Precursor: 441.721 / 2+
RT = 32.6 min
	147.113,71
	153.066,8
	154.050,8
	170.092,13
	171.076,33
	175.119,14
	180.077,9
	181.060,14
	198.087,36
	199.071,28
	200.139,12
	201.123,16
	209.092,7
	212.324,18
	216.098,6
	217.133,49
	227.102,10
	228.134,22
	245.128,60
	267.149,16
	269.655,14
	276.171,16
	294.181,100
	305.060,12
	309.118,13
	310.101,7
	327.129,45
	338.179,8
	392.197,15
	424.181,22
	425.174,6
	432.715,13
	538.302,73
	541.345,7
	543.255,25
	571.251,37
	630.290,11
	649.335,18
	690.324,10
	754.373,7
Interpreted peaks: y1 +K at 147.113, y2 +F at 294.181, y4 +PF at 538.302, y4 2+ at 269.655, y6 +SE at 754.373, b2 +QS at 216.098, y2-H2O at 276.171, y5-H2O at 649.335, b2-H2O at 198.087, b2-NH3 at 199.071, b3-H2O at 327.129, b4-H2O at 424.181, b5-H2O at 571.251, prec-H2O 2+ at 432.715, internal EP-H2O at 209.092, internal PF-CO at 217.133, internal EP at 227.102, internal PF at 245.128, internal PFF at 392.197
Assignment: QSEPFFK [near certain, 98%]
Molecular formula: C42H59N9O12; Share of listed intensity explained: 69%; Bond coverage: 5 of 6; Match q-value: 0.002; From protein: Glucose-6-phosphate 1-dehydrogenase (G6PD, P11413); Species: Homo sapiens; Order not shown by the fragments: P4-F5

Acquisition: The origin of the sample is Homo sapiens. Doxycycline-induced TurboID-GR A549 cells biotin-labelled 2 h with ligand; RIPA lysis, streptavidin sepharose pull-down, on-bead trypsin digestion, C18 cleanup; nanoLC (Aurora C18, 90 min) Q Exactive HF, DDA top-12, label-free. For digestion, trypsin was used. For these measurements the instrument was Q Exactive HF and fragmentation was done by HCD.